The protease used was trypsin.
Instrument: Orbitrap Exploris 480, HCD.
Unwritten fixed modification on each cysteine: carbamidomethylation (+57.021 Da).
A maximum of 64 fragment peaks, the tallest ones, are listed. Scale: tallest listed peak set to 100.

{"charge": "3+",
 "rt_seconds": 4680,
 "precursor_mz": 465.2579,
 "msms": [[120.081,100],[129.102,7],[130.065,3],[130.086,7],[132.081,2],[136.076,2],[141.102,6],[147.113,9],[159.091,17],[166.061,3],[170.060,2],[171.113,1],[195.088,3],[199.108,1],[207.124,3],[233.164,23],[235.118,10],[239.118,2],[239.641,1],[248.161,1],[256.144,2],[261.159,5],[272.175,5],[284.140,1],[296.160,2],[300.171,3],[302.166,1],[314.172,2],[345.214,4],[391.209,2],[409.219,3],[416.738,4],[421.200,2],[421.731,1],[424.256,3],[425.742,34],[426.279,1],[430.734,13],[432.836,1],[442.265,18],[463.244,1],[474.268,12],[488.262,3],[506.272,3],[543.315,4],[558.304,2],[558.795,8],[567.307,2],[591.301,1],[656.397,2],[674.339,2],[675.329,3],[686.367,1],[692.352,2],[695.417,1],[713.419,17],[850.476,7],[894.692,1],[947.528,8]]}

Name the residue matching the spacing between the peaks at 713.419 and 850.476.
The spacing of 137.057 matches histidine (H), whose residue mass is 137.059.

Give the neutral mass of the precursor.
Neutral mass: 1392.752 Da; formula: (m/z − 1.00728) × 3.

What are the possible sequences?
FLWPHGITPPTK - confident, 99%

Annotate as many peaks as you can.
m/z 147.11: y1+
m/z 248.16: y2+
m/z 345.21: y3+
m/z 442.27: y4+
m/z 543.32: y5+
m/z 656.40: y6+
m/z 713.42: y7+
m/z 850.48: y8+
m/z 425.74: y8++
m/z 947.53: y9+
m/z 474.27: y9++
m/z 567.31: y10++
m/z 261.16: b2+
m/z 129.10: y1-H2O+
m/z 130.09: y1-NH3+
m/z 424.26: y4-H2O+
m/z 416.74: y8-H2O++
m/z 558.30: y10-H2O++
m/z 558.80: y10-NH3++
m/z 233.16: a2+
m/z 171.11: int. GI
m/z 195.09: int. HG
m/z 199.11: int. TP
m/z 207.12: int. PH-CO
m/z 235.12: int. PH
m/z 256.14: int. WP-CO
m/z 272.18: int. LW-CO
m/z 284.14: int. WP
m/z 296.16: int. TPP
m/z 300.17: int. LW
m/z 409.22: int. HGIT
m/z 421.20: int. WPH
m/z 506.27: int. PHGIT
m/z 120.08: Imm-F
m/z 159.09: Imm-W

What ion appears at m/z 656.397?
m/z 656.397 is due to y6+, that is, the last 6 residues (ITPPTK), charge 1+.

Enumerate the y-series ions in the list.
y1, y2, y3, y4, y5, y6, y7, y8, y9 and y10.

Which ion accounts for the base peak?
That peak, m/z 120.081, is Imm-F: the immonium ion of phenylalanine.

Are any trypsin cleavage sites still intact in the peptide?
There are none.